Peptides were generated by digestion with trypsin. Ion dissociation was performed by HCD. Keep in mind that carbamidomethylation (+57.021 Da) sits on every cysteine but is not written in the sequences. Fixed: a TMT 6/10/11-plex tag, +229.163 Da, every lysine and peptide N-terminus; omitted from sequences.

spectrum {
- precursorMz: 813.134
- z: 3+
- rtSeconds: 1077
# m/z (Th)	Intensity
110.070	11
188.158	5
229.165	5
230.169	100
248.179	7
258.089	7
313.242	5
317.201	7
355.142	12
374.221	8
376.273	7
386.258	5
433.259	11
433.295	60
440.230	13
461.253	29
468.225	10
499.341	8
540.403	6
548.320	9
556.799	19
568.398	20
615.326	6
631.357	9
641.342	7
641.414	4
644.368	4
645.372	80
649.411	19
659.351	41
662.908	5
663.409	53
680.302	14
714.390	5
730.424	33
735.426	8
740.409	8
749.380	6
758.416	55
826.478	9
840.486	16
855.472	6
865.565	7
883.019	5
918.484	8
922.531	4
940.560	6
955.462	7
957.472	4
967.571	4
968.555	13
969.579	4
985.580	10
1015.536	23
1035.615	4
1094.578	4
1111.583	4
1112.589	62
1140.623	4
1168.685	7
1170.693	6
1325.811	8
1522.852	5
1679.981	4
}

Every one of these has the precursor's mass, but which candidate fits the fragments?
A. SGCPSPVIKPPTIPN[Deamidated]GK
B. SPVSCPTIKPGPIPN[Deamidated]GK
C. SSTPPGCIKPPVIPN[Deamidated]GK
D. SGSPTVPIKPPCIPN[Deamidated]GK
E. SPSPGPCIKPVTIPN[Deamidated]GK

Answer: D

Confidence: high, 99%
Identified fragments:
tag ion: 230.169
int(PC): 258.089
b1: 317.201
int(PPC): 355.142
b2: 374.221
y1: 376.273
a3: 433.259
y2: 433.295
b3: 461.253
int(PPCI): 468.225
y3: 548.320
y8²⁺: 556.799
int(PIK): 568.398
a5: 631.357
b5-H2O: 641.342
y4: 645.372
b5: 659.351
b9²⁺: 663.409
int(PPCIPN[Deamidated]): 680.302
a6: 730.424
y9²⁺: 735.426
b6-H2O: 740.409
b6: 758.416
b7: 855.472
int(PTVPIK): 865.565
y6: 918.484
int(PIKPPC): 922.531
y13²⁺: 940.560
b8: 968.555
y7: 1015.536
y8: 1112.589
b9: 1325.811
y11: 1679.981